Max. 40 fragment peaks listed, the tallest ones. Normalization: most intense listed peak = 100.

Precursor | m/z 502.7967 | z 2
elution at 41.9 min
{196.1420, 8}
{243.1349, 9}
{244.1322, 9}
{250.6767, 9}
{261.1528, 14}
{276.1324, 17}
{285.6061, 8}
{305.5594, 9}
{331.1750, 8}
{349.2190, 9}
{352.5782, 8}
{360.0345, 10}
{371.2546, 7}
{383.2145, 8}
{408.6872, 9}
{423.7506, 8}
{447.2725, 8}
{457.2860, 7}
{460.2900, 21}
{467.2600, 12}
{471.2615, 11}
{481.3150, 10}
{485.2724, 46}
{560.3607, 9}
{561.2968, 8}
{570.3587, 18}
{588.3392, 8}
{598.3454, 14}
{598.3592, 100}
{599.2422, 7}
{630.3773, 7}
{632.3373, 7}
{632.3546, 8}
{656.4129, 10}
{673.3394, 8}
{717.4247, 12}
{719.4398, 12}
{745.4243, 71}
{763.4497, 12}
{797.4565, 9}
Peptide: DGIKAIFQL (prob. 0.95)
Monoisotopic mass: 1003.5702 Da
Mass error: +8.6 ppm
Source protein: TBC1 domain family member 8 (Tbc1d8, Q9Z1A9)
Fragment annotation:
{196.1420, 8} n/a
{243.1349, 9} b5^2
{244.1322, 9} n/a
{250.6767, 9} n/a
{261.1528, 14} n/a
{276.1324, 17} int(FQ)
{285.6061, 8} n/a
{305.5594, 9} n/a
{331.1750, 8} n/a
{349.2190, 9} n/a
{352.5782, 8} n/a
{360.0345, 10} n/a
{371.2546, 7} n/a
{383.2145, 8} n/a
{408.6872, 9} n/a
{423.7506, 8} n/a
{447.2725, 8} n/a
{457.2860, 7} n/a
{460.2900, 21} int(KAIF)
{467.2600, 12} b5-18
{471.2615, 11} n/a
{481.3150, 10} n/a
{485.2724, 46} b5
{560.3607, 9} n/a
{561.2968, 8} n/a
{570.3587, 18} a6
{588.3392, 8} n/a
{598.3454, 14} n/a
{598.3592, 100} b6
{599.2422, 7} n/a
{630.3773, 7} n/a
{632.3373, 7} n/a
{632.3546, 8} n/a
{656.4129, 10} n/a
{673.3394, 8} n/a
{717.4247, 12} a7
{719.4398, 12} y6
{745.4243, 71} b7
{763.4497, 12} n/a
{797.4565, 9} n/a

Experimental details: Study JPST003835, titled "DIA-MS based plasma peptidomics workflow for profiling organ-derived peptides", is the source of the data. The sample was prepared from Mus musculus. Experimental condition: material: plasma; extract: endogenous peptide extract. No enzymatic digestion preceded the measurement of these peptides. Instrument: timsTOF HT.